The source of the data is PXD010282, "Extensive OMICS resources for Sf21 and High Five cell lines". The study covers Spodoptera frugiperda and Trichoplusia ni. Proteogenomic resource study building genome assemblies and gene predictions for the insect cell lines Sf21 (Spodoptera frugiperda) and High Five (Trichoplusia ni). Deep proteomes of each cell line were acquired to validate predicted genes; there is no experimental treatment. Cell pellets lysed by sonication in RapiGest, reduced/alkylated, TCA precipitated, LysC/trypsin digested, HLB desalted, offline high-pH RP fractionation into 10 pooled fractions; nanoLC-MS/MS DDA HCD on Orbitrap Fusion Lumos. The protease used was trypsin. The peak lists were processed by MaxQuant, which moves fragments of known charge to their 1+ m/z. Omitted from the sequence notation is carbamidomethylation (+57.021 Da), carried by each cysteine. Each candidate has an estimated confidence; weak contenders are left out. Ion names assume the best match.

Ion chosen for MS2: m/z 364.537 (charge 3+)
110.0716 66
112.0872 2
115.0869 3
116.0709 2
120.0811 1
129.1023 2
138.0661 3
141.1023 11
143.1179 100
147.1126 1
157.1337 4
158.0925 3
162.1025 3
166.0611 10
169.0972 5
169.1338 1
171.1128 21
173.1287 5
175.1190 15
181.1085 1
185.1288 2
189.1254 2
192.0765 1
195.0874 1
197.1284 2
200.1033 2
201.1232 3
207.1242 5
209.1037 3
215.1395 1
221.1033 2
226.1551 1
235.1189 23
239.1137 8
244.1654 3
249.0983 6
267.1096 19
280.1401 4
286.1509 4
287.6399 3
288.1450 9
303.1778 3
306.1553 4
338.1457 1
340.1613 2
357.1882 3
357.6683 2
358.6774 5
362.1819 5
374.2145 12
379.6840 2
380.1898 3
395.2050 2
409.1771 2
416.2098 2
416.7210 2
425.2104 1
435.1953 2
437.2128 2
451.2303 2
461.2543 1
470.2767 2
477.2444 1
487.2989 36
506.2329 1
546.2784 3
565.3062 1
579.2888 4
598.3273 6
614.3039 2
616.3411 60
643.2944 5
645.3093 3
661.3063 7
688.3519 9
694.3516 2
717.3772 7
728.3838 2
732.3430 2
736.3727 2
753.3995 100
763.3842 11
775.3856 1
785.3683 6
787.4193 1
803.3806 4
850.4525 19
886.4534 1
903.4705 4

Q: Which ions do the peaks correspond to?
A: 175.1190 y1 +R, 303.1778 y2 +Q, 374.2145 y3 +A, 487.2989 y4 +L, 616.3411 y5 +E, 753.3995 y6 +H, 850.4525 y7 +P, 171.1128 b2 +GL, 158.0925 y1-NH3, 286.1509 y2-NH3, 357.1882 y3-NH3, 470.2767 y4-NH3, 598.3273 y5-H2O, 736.3727 y6-NH3, 416.7210 y7-H2O++, 143.1179 a2, 141.1023 int. AP-CO, 157.1337 int. LA-CO, 169.0972 int. AP, 185.1288 int. LA, 200.1033 int. AQ, 207.1242 int. PH-CO, 235.1189 int. PH, 239.1137 int. HE-CO, 249.0983 int. HE-H2O, 267.1096 int. HE, 306.1553 int. APH, 362.1819 int. HEL-H2O, 380.1898 int. HEL, 435.1953 int. APHE, 451.2303 int. HELA, 477.2444 int. PHEL, 110.0716 imm H, 112.0872 imm R-NH3

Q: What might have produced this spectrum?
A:
- GLAPHELAQR: confident, 99%